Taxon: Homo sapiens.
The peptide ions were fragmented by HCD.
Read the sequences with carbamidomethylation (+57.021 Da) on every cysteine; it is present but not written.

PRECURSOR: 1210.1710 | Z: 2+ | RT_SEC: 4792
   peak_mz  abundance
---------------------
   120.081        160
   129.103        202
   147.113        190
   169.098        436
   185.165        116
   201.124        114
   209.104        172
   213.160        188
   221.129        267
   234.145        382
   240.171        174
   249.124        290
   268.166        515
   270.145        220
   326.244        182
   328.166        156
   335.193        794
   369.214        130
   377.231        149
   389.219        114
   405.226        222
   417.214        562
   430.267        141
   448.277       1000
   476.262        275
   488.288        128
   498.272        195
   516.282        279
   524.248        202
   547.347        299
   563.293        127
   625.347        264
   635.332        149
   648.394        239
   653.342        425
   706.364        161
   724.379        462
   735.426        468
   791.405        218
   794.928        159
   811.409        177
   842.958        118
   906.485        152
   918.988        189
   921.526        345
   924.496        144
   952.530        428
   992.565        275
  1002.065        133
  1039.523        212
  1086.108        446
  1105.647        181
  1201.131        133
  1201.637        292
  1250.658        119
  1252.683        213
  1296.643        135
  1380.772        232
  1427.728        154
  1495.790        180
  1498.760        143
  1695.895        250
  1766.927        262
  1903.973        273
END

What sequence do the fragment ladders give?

The precursor ion at m/z 1210.1710 carries charge 2+, so its neutral mass is 2418.327 Da.

y fragments, read from the C-terminus, starting with one water and one proton (19.018):
y1 147.113: +128.095 = K
y2 234.145: +87.032 = S
y3 335.193: +101.048 = T
y4 448.277: +113.084 = L/I
y5 547.347: +99.070 = V
y6 648.394: +101.047 = T
y7 735.426: +87.032 = S
y9 921.526: +186.100 = perhaps S + V (order unknown)
y10 992.565: +71.039 = A
y11 1105.647: +113.082 = L/I
Step from the final y ion to the whole peptide (MH+): 1313.69 = a gap, not read here

b ladder, read from the N-terminal end, beginning with a proton (1.007):
b2 249.124: +248.117 = perhaps F + T (order unknown)
b4 417.214: +168.090 = perhaps A + P (order unknown)
b5 516.282: +99.068 = V
b6 653.342: +137.060 = H
b7 724.379: +71.037 = A
b8 811.409: +87.030 = S
b9 924.496: +113.087 = L/I
b10 1039.523: +115.027 = D

Given the precursor mass, the b ion at 1039.523 and the y ion at 1105.647 break bonds that are 275.17 apart: perhaps F + K (order unknown)

Sequence with mass gaps: <gap 248.117><gap 168.090>VHASLD<gap 275.17>LA<gap 186.100>STVLTSK. Leu and Ile weigh the same, so both are written L.

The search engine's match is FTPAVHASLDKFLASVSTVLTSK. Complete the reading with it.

Gap 248.117 -> FT (248.116)
Gap 168.090 -> PA (168.090)
Gap 275.17 -> KF (275.163)
Gap 186.100 -> SV (186.100)
Calculated mass 2418.316 Da; observed 2418.327 Da.

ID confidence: 0.99
Fragment ions:
m/z 120.08: imm(F)
m/z 129.10: y1-H2O+
m/z 147.11: y1+
m/z 169.10: PA internal
m/z 185.17: VL-CO internal
m/z 201.12: SL internal
m/z 209.10: HA internal
m/z 213.16: VL internal
m/z 221.13: a2+
m/z 234.15: y2+
m/z 249.12: b2+
m/z 268.17: PAV internal
m/z 270.15: TPA internal
m/z 328.17: b3-H2O+
m/z 335.19: y3+
m/z 369.21: TPAV internal
m/z 389.22: a4+
m/z 405.23: PAVH internal
m/z 417.21: b4+
m/z 430.27: y4-H2O+
m/z 448.28: y4+
m/z 476.26: PAVHA internal
m/z 488.29: a5+
m/z 498.27: b5-H2O+
m/z 516.28: b5+
m/z 547.35: y5+
m/z 563.29: PAVHAS internal
m/z 625.35: a6+
m/z 635.33: b6-H2O+
m/z 648.39: y6+
m/z 653.34: b6+
m/z 706.36: b7-H2O+
m/z 724.38: b7+
m/z 735.43: y7+
m/z 811.41: b8+
m/z 842.96: b16++
m/z 906.49: b9-H2O+
m/z 921.53: y9+
m/z 924.50: b9+
m/z 952.53: y18++
m/z 992.57: y10+
m/z 1002.07: y19++
m/z 1039.52: b10+
m/z 1086.11: y21++
m/z 1105.65: y11+